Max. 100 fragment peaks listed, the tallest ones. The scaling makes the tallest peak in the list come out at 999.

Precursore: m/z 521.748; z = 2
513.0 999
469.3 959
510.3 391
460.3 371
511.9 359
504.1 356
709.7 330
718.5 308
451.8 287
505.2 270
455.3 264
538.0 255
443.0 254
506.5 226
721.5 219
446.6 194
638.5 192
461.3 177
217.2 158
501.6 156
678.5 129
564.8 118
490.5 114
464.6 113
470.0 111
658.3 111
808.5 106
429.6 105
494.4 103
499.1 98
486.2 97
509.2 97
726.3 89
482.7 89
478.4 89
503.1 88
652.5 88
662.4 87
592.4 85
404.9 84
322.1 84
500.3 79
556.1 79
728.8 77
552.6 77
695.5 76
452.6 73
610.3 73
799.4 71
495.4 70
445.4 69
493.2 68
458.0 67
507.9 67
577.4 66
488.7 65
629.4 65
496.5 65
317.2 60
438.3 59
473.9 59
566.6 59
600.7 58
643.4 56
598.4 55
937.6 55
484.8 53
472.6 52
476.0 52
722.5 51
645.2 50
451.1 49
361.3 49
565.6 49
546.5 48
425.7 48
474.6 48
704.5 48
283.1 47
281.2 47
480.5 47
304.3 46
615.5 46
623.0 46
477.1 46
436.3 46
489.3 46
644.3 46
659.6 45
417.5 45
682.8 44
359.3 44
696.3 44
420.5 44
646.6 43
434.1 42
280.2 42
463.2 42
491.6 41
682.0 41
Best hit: KKM[+57.0215]FESES (confidence 30%); KK[+57.0215]MFESES (confidence 25%); K[+57.0215]KMFESES (confidence 10%); [+57.0215]-KKMFESES (confidence 5%)
These differ only in where the modification sits.
Ion assignments (top candidate):
| m/z | ion |
|---|---|
| 322.1 | y(3) |
| 451.1 | y(4) |
| 445.4 | b(3) |
| 592.4 | b(4) |
| 721.5 | b(5) |
| 808.5 | b(6) |
| 404.9 | b(6)^2 |
| 937.6 | b(7) |
| 469.3 | b(7)^2 |
| 513.0 | parent-H2O^2 |
| 722.5 | b(5) M+1 |

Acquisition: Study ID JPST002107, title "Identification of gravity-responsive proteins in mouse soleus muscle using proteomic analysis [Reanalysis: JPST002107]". The sample was obtained from Mus musculus. Sample conditions: strain: C57BL/6J; material: soleus muscle; treatment: hypergravity. Digest: trypsin. Tandem mass spectra were obtained on LTQ Orbitrap Elite. Fragment m/z values are accurate only to about 0.5.